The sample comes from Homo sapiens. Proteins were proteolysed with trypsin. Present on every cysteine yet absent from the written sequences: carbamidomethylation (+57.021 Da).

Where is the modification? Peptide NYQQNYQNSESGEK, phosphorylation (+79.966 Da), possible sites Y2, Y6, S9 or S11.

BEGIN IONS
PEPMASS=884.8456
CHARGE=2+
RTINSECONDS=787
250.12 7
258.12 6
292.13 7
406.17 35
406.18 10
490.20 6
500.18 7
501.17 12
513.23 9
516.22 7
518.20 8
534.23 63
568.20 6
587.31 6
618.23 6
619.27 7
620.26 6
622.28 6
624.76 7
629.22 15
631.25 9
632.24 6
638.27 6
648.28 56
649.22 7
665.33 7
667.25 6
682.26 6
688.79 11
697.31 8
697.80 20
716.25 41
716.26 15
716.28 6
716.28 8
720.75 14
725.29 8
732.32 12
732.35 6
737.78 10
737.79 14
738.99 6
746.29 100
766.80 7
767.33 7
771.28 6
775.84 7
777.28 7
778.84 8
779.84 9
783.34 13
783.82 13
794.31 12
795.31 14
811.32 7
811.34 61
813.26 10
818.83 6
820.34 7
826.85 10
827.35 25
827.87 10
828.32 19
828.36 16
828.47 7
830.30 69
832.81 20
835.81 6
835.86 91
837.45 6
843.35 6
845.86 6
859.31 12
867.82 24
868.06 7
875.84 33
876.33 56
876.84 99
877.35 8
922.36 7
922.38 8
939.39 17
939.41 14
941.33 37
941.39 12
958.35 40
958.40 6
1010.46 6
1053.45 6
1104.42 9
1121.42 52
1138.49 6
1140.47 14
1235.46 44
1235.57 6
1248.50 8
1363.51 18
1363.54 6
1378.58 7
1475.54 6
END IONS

The site is S11: NYQQNYQNSES[+79.9663]GEK. When tested against y4 at 500.18, y5 at 629.22 and b9 at 1140.47, the placement at S11 holds and the placement at S9 does not. The fragment evidence, y6 at 716.25, b6 at 811.34 and y7 at 830.30, agrees with S11 but not with Y6. A fit to b4 at 534.23, y12^2 at 746.29 and y7 at 830.30 is obtained with S11 and not with Y2.

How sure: high
Matched peaks:
y4	500.18
y5 +E	629.22
y6 +S	716.25
y7 +N	830.30
y8 +Q	958.35
y9 +Y	1121.42
y10 +N	1235.46
y10^2	618.23
y11 +Q	1363.51
y11^2	682.26
y12^2 +Q	746.29
b3 +NYQ	406.17
b4 +Q	534.23
b5 +N	648.28
b6 +Y	811.34
b7 +Q	939.39
b8 +N	1053.45
b9 +S	1140.47
y7-H3PO4	732.32
y7-NH3	813.26
y8-NH3	941.33
y12-H3PO4^2	697.31
y12-NH3^2	737.78
y13-H3PO4^2	778.84
y13-H2O^2	818.83
b4-H2O	516.22
b5-NH3	631.25
b6-NH3	794.31
b7-NH3	922.36
a2	250.12
a6	783.34
precursor-H3PO4^2	835.86
precursor-H2O^2	875.84
precursor-NH3^2	876.33
int(YQ)	292.13
precursor-NH3^2 isotope	876.84